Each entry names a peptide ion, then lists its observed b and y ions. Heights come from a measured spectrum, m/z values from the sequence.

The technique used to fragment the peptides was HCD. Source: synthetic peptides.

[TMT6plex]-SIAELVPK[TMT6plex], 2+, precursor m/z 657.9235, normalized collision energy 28
998.645, int 20 = y7
885.561, int 80 = y6
842.518, int 350 = b6
814.524, int 70 = y5
743.450, int 230 = b5
685.481, int 110 = y4
630.366, int 220 = b4
572.397, int 140 = y3
501.323, int 110 = b3
473.328, int 999 = y2
430.286, int 170 = b2
376.276, int 50 = y1
317.202, int 150 = b1

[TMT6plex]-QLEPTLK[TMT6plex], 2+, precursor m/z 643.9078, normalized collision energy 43
929.587, int 50 = y6
911.540, int 20 = b6
816.503, int 60 = y5
697.408, int 20 = b4
687.460, int 500 = y4
600.355, int 380 = b3
590.407, int 60 = y3
489.360, int 160 = y2
471.313, int 330 = b2
376.276, int 450 = y1
358.229, int 999 = b1

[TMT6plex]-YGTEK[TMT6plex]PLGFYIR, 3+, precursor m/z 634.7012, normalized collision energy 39
865.493, int 799 = y7
864.492, int 360 = b11^2
807.950, int 519 = b10^2
768.440, int 40 = y6
755.435, int 480 = y11^2
726.924, int 789 = y10^2
726.419, int 829 = b9^2
680.345, int 240 = b4
676.400, int 80 = y9^2
655.356, int 180 = y5
652.884, int 789 = b8^2
624.374, int 200 = b7^2
611.879, int 300 = y8^2
598.335, int 30 = y4
567.832, int 50 = b6^2
551.303, int 110 = b3
519.305, int 709 = b5^2
451.266, int 90 = y3
450.255, int 80 = b2
393.234, int 230 = b1
288.203, int 60 = y2
175.119, int 999 = y1

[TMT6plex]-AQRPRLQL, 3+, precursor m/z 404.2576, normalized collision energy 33
626.398, int 476 = y5
540.335, int 48 = b7^2
476.306, int 999 = b6^2
455.783, int 48 = y7^2
429.266, int 238 = b2
419.764, int 190 = b5^2
341.714, int 48 = b4^2
301.207, int 285 = b1
293.187, int 666 = b3^2
260.160, int 95 = y2
132.102, int 523 = y1

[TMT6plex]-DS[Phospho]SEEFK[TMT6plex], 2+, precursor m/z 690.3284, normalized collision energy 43
868.461, int 130 = y5
857.313, int 30 = b5
781.429, int 80 = y4
652.387, int 210 = y3
523.344, int 509 = y2
512.195, int 30 = b2
376.276, int 779 = y1
345.197, int 999 = b1

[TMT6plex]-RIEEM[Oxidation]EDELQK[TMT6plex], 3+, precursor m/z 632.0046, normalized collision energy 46
1518.731, int 22 = b10
1148.546, int 22 = b7
990.531, int 45 = y6
861.488, int 79 = y5
757.441, int 180 = b4
746.461, int 135 = y4
639.298, int 22 = b8^2
628.398, int 157 = b3
617.418, int 314 = y3
574.776, int 67 = b7^2
504.334, int 775 = y2
499.355, int 34 = b2
452.742, int 22 = b5^2
386.271, int 202 = b1
379.224, int 415 = b4^2
376.276, int 999 = y1
314.703, int 404 = b3^2
250.181, int 34 = b2^2
193.639, int 191 = b1^2

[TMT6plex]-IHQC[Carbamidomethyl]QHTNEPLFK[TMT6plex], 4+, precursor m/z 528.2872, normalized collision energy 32
1033.520, int 10 = b6
896.461, int 40 = b5
794.399, int 60 = b11^2
768.402, int 10 = b4
737.857, int 80 = b10^2
733.481, int 120 = y4
689.330, int 490 = b9^2
636.428, int 160 = y3
624.809, int 150 = b8^2
608.372, int 20 = b3
567.787, int 80 = b7^2
523.344, int 999 = y2
517.264, int 120 = b6^2
492.240, int 529 = b10^3
480.313, int 100 = b2
459.889, int 290 = b9^3
448.734, int 30 = b5^2
416.875, int 150 = b8^3
384.705, int 20 = b4^2
378.861, int 20 = b7^3
376.276, int 400 = y1
367.244, int 90 = y4^2
345.178, int 10 = b6^3
343.254, int 40 = b1
304.690, int 30 = b3^2
262.176, int 70 = y2^2
240.660, int 30 = b2^2

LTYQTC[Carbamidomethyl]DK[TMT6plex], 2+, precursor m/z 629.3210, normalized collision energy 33
1043.503, int 100 = y6
880.440, int 220 = y5
752.381, int 999 = y4
651.333, int 599 = y3
607.309, int 20 = b5
572.779, int 20 = y7^2
522.255, int 100 = y6^2
506.261, int 40 = b4
491.303, int 340 = y2
440.723, int 80 = y5^2
378.202, int 20 = b3
376.694, int 60 = y4^2
376.276, int 360 = y1
215.139, int 190 = b2

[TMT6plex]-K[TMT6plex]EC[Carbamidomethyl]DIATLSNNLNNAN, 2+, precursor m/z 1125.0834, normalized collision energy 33
1590.856, int 60 = b10
1476.813, int 90 = b9
1389.781, int 210 = b8
1276.697, int 260 = b7
1175.649, int 380 = b6
1104.612, int 250 = b5
1059.057, int 140 = b15^2
1023.538, int 260 = b14^2
991.528, int 539 = b4
966.517, int 280 = b13^2
909.495, int 370 = b12^2
876.501, int 40 = b3
852.953, int 999 = b11^2
795.932, int 310 = b10^2
738.910, int 200 = b9^2
716.471, int 100 = b2
695.394, int 270 = b8^2
587.428, int 150 = b1
432.184, int 50 = y4
318.141, int 40 = y3
204.098, int 40 = y2
133.061, int 20 = y1

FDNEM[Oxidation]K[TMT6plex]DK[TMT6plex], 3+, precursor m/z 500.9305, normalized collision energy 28
677.358, int 537 = y7^2
619.844, int 684 = y6^2
562.823, int 407 = y5^2
506.188, int 55 = b4
498.302, int 851 = y4^2
491.303, int 500 = y2
424.784, int 999 = y3^2
377.146, int 130 = b3
376.276, int 462 = y1
263.103, int 407 = b2

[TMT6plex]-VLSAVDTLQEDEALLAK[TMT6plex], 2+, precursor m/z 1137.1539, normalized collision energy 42
1529.790, int 30 = b12
1400.747, int 50 = b11
1156.677, int 40 = b9
1117.630, int 30 = y8
1028.619, int 110 = b8
988.588, int 50 = y7
915.535, int 280 = b7
873.561, int 100 = y6
814.487, int 639 = b6
744.518, int 110 = y5
699.460, int 250 = b5
673.481, int 170 = y4
600.392, int 579 = b4
560.397, int 330 = y3
529.355, int 669 = b3
447.313, int 529 = y2
442.323, int 549 = b2
376.276, int 699 = y1
329.239, int 999 = b1

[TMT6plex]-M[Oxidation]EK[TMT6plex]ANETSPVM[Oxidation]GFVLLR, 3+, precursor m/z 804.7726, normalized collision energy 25
1365.708, int 110 = b8
1364.724, int 70 = y12
1235.682, int 170 = y11
1134.634, int 190 = y10
1119.599, int 160 = b16^2
1063.057, int 130 = b15^2
1047.602, int 450 = y9
1018.556, int 70 = y16^2
1006.515, int 170 = b14^2
956.981, int 80 = b13^2
954.035, int 140 = y15^2
883.447, int 100 = b12^2
854.936, int 120 = b11^2
851.481, int 120 = y7
781.418, int 260 = b10^2
704.445, int 110 = y6
683.358, int 999 = b8^2
682.866, int 50 = y12^2
639.842, int 509 = b7^2
618.344, int 30 = y11^2
589.318, int 679 = b6^2
567.821, int 100 = y10^2
524.797, int 370 = b5^2
524.305, int 320 = y9^2
506.248, int 100 = b2
500.355, int 30 = y4
467.775, int 150 = b4^2
432.257, int 90 = b3^2
401.287, int 50 = y3
377.206, int 60 = b1
288.203, int 30 = y2
175.119, int 430 = y1

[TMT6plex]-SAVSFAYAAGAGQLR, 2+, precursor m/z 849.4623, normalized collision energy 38
1523.806, int 50 = b14
1381.722, int 120 = y14
1310.685, int 180 = y13
1282.663, int 30 = b12
1225.641, int 50 = b11
1211.617, int 460 = y12
1154.604, int 70 = b10
1124.585, int 200 = y11
1097.583, int 90 = b9
1026.546, int 220 = b8
977.516, int 290 = y10
955.509, int 260 = b7
906.479, int 250 = y9
792.445, int 679 = b6
743.416, int 250 = y8
721.408, int 330 = b5
672.379, int 130 = y7
601.342, int 160 = y6
574.340, int 470 = b4
544.320, int 70 = y5
487.308, int 599 = b3
473.283, int 70 = y4
416.262, int 40 = y3
388.239, int 999 = b2
317.202, int 569 = b1
288.203, int 100 = y2
175.119, int 549 = y1

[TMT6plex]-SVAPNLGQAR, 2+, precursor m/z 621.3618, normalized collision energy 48
925.521, int 40 = y9
868.509, int 40 = b7
826.453, int 90 = y8
811.488, int 30 = b6
755.416, int 160 = y7
698.403, int 340 = b5
658.363, int 30 = y6
584.361, int 20 = b4
544.320, int 70 = y5
487.308, int 829 = b3
431.236, int 110 = y4
416.271, int 599 = b2
374.215, int 40 = y3
317.202, int 999 = b1
246.156, int 170 = y2
175.119, int 909 = y1